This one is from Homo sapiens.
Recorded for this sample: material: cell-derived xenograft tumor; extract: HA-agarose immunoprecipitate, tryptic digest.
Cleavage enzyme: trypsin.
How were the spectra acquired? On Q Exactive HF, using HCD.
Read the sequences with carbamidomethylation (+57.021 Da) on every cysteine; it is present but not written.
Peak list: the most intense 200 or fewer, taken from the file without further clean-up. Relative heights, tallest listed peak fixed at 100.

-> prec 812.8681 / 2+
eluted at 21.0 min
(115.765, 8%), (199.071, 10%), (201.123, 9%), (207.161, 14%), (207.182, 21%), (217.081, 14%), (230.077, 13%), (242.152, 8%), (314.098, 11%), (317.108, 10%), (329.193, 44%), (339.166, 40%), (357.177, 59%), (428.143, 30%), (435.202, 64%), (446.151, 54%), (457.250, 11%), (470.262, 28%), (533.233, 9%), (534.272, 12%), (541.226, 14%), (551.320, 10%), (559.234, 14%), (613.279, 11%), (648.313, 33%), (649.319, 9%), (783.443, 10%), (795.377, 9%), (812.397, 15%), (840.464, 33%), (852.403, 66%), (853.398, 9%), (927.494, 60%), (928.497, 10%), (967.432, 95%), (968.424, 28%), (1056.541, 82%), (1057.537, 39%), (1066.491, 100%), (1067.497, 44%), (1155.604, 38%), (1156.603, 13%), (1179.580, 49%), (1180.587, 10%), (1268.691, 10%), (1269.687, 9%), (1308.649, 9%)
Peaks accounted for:
  435.202 y3 +CQK
  534.272 y4 +V
  648.313 y5 +N
  795.377 y6 +F
  852.403 y7 +G
  967.432 y8 +D
  1066.491 y9 +V
  1179.580 y10 +I
  230.077 b3 +GGD
  317.108 b4 +S
  446.151 b5 +E
  559.234 b6 +I
  428.143 b5-H2O
  541.226 b6-H2O
  199.071 int SE-H2O
  217.081 int SE
  649.319 y5 iso1
  1067.497 y9 iso1
  1180.587 y10 iso1
Call: GGDSEIVDGFNVCQK
Probability correct: 99%
Modifications: only the fixed ones | Molecular formula: C67H105N19O26S | Calculated mass: 1623.7199 Da | Explained intensity: 50% | Bonds covered: 10 of 14 | Protein match: Gamma-butyrobetaine dioxygenase (BBOX1, O75936) | Position in protein: 226-240 | Organism: Homo sapiens | Measured neutral mass: 1623.722 Da | Stretches of unproven order: G1-D3, C13-K15